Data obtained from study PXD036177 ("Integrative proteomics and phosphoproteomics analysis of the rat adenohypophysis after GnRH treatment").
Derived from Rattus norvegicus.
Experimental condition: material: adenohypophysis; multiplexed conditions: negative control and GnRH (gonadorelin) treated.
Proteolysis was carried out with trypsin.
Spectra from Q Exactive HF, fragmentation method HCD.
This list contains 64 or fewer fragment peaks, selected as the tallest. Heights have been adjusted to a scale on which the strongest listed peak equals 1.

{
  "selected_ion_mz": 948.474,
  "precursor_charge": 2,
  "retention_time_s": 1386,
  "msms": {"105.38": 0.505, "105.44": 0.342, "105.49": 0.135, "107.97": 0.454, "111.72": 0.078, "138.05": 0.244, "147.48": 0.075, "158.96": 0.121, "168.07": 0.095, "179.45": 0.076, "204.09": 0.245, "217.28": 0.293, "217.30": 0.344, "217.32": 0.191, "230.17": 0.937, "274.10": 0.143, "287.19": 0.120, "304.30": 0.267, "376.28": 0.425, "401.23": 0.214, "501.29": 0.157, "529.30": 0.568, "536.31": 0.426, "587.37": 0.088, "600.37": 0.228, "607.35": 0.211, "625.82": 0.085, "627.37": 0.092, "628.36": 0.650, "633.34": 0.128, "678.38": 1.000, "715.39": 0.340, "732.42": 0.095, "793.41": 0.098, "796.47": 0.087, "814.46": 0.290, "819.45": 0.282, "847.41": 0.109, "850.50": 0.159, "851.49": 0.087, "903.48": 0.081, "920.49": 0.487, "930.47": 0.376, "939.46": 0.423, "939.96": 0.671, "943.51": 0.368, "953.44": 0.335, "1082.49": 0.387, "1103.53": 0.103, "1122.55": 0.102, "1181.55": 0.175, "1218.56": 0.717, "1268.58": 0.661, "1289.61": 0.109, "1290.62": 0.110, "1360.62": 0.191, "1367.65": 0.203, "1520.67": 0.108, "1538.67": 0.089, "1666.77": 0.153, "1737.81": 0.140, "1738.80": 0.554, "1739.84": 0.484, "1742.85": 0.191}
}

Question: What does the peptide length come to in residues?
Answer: Its length is 13 residues.

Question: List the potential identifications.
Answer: [TMT6plex]-GNQVSVEC[Carbamidomethyl]DAAC[Carbamidomethyl]K[TMT6plex], high

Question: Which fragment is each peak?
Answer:
376.28: y1
536.31: y2
607.35: y3
678.38: y4
793.41: y5
953.44: y6
1082.49: y7
1181.55: y8
1268.58: y9
1367.65: y10
287.19: b1
401.23: b2
529.30: b3
628.36: b4
715.39: b5
814.46: b6
943.51: b7
1103.53: b8
1218.56: b9
1289.61: b10
1360.62: b11
1520.67: b12
501.29: a3
600.37: a4
939.46: precursor-H2O²⁺
939.96: precursor-NH3²⁺
230.17: tag ion
1290.62: b10 iso1

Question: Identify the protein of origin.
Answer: Nuclear transcription factor, X-box binding-like 1 (Nfxl1, F1LNF3), residues 870 to 882 (shared; other genes: 2).